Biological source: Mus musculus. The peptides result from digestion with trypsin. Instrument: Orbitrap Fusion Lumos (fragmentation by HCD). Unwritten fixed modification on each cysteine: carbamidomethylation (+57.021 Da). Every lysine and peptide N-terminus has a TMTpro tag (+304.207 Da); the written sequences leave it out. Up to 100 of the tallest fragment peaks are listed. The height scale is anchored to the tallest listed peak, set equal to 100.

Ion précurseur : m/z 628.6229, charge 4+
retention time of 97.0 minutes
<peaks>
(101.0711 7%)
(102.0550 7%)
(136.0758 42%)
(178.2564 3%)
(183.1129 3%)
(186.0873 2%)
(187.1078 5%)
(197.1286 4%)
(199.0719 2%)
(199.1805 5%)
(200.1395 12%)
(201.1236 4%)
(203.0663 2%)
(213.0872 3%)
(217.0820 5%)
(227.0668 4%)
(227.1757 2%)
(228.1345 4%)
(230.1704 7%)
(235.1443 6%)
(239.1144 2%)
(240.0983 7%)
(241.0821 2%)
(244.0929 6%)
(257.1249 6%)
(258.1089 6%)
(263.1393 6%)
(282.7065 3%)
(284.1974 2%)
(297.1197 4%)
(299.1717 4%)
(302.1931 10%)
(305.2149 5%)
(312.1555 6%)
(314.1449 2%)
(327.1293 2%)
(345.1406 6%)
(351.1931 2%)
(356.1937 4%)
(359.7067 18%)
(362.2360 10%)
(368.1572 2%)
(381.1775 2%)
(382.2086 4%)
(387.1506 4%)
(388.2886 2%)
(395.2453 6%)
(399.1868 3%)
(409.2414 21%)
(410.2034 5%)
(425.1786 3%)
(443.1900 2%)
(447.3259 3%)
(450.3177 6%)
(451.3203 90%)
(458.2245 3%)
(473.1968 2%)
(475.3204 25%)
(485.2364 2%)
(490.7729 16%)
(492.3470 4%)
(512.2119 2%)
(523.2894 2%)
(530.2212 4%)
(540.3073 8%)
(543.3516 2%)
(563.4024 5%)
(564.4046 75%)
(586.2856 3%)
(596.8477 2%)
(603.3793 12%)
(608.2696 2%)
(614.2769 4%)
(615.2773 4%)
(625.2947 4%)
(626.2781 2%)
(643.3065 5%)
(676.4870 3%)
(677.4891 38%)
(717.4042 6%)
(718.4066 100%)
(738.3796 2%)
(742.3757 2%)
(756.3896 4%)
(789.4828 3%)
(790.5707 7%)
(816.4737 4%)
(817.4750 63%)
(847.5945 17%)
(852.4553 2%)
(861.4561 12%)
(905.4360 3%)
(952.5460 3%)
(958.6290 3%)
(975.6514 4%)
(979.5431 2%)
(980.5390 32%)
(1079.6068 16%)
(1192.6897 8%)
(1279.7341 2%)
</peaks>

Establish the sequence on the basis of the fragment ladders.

Precursor: m/z 628.6229; charge: 4+; neutral mass: 2510.462 Da.

y ions in order from the C-terminus, measured from water plus a proton (19.018):
y1 451.3203: +432.3025 = K(+304.21)
y2 564.4046: +113.0843 = L/I
y3 677.4891: +113.0845 = L/I
y4 790.5707: +113.0816 = L/I
y5 847.5945: +57.0238 = G
y6 975.6514: +128.0569 = Q
The gap from the last y ion to the whole peptide (MH+) is 1535.82, which corresponds to an unassigned stretch

In the b series, reading runs from the N-terminus and begins at a proton (1.007):
b1 362.2360: +361.2287 = G with the terminal +304.21
b2 475.3204: +113.0844 = L/I
b3 603.3793: +128.0589 = Q
b4 718.4066: +115.0273 = D
b5 817.4750: +99.0684 = V
b6 980.5390: +163.0640 = Y
b7 1079.6068: +99.0678 = V
b8 1192.6897: +113.0829 = L/I
b9 1279.7341: +87.0444 = S

Across the two ladders, b 1279.7341 to the complement of y 975.6514: 257.09 = maybe C(+57.02) + P, or E + Q; order not shown

Combined: GLQDVYVLS(257.09 Da)QGLLLK. These steps give only the mass of each gap. Mass does not tell L from I, so L stands for either.

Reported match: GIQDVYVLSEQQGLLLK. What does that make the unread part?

Gap 257.09 -> EQ (257.101)
Whole peptide: calculated 2510.461 Da, measured 2510.462.

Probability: 99%
Labelled peaks:
- Imm-Q, 101.07
- Imm-E, 102.06
- Imm-Y, 136.08
- int LS-H2O, 183.11
- int QG, 186.09
- int SE-H2O, 199.07
- int LL-CO, 199.18
- int LS, 201.12
- int SE, 217.08
- int LL, 227.18
- int VY-CO, 235.14
- int EQ-H2O, 240.10
- int QD, 244.09
- int QQ, 257.12
- int EQ, 258.11
- int VY, 263.14
- y2++, 282.71
- int GLL, 284.20
- int QGL, 299.17
- whole tag, 305.21
- int QQG, 314.14
- int SEQ-H2O, 327.13
- int SEQ, 345.14
- b1, 362.24
- int EQQG, 443.19
- a2, 447.33
- y1, 451.32
- int LSEQ, 458.22
- int SEQQ, 473.20
- b2, 475.32
- y2, 564.40
- b3, 603.38
- y3, 677.49
- b4, 718.41
- a5, 789.48
- y4, 790.57
- b5, 817.48
- y5, 847.59
- a6, 952.55
- y6-NH3, 958.63
- y6, 975.65
- b6, 980.54
- b7, 1079.61
- b8, 1192.69
- b9, 1279.73